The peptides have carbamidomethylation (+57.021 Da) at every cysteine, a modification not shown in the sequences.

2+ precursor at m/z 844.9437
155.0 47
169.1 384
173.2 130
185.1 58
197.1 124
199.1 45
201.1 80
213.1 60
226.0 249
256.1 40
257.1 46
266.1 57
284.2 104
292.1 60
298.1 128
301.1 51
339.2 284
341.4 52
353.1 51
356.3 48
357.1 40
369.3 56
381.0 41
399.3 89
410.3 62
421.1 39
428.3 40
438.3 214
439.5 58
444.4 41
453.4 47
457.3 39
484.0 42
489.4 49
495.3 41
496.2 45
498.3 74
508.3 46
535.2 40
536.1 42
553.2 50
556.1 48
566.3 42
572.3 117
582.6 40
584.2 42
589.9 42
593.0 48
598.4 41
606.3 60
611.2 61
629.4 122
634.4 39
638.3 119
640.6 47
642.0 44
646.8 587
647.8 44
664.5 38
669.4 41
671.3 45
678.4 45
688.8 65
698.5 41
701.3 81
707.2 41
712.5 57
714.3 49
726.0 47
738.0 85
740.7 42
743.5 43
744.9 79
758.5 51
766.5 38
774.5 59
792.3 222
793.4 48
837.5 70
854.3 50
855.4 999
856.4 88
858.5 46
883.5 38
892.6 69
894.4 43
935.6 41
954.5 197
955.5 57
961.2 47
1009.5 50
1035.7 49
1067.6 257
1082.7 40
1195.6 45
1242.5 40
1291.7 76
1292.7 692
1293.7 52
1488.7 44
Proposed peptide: SLPVPQLVPETEDEK[Label:13C(6)15N(2)]
ID confidence: 99%
Alternative assignments: none
Calculated mass: 1687.8760 Da; Share of listed intensity explained: 43%; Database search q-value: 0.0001; Protein match: Cytosolic acyl coenzyme A thioester hydrolase (ACOT7, O00154); Protein's organism: Homo sapiens; Precursor neutral mass: 1687.873 Da
Peak annotations: 173.2 a2, 201.1 b2, 284.2 y2, 298.1 b3, 369.3 a4, 399.3 y3, 598.4 y10++, 629.4 y5, 646.8 y11++, 758.5 y6, 837.5 y7-H2O, 855.4 y7, 856.4 y7 iso1, 954.5 y8, 955.5 y8 iso1, 1067.6 y9, 1195.6 y10, 1292.7 y11, 1293.7 y11 iso1, 1488.7 y13

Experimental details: Sampled organism(s): Homo sapiens. The protease used was trypsin. MS/MS on Orbitrap Ascend, fragmentation by HCD. Low-resolution MS/MS; allow 0.5 m/z on fragment masses.